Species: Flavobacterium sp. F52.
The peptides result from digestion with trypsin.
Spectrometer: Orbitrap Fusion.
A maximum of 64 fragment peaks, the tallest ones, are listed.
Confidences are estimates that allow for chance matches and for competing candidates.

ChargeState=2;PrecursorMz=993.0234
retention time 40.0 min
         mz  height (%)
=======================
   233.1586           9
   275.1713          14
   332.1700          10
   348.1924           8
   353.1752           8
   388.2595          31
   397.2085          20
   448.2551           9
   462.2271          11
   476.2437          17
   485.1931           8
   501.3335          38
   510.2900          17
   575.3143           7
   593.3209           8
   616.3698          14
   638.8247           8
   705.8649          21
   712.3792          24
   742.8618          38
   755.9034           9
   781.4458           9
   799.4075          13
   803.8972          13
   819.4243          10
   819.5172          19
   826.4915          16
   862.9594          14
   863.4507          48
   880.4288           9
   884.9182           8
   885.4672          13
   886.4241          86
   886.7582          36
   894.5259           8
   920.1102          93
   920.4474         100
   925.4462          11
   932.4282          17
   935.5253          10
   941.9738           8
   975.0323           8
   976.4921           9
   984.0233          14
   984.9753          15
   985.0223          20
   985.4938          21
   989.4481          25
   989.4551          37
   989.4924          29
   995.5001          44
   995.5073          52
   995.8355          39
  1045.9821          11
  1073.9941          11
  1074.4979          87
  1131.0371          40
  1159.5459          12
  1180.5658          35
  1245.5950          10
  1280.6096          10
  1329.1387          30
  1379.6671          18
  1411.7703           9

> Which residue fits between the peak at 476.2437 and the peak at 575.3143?
Gap 99.0706: valine (V), residue mass 99.0684.

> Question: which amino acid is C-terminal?
Lysine [K].

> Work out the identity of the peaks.
y2 = 275.1713, b3 = 348.1924, y3 = 388.2595, a5 = 448.2551, b5 = 476.2437, y4 = 501.3335, b6 = 575.3143, y5 = 616.3698, y12^2+ = 705.8649, b7 = 712.3792, b14^2+ = 742.8618, b15^2+ = 799.4075, y15^2+ = 819.4243, y7 = 826.4915, y16^2+ = 862.9594, precursor-H2O^2+ = 984.0233, b11 = 1159.5459

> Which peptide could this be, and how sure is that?
FISGAVHFEGNPIDILQK
Estimated confidence: firm

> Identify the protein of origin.
Alcohol dehydrogenase YqhD (yqhD, A0AAC9D1F7, Flavobacterium anhuiense), residues 103 to 120 (other genes whose proteins hold it: 1).

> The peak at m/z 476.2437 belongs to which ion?
The signal at m/z 476.2437 corresponds to b5, namely the first 5 residues (FISGA), charge 1+.

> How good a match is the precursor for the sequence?
m/z calculated: 993.0282. Resulting error: -4.8 ppm.

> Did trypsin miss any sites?
Zero.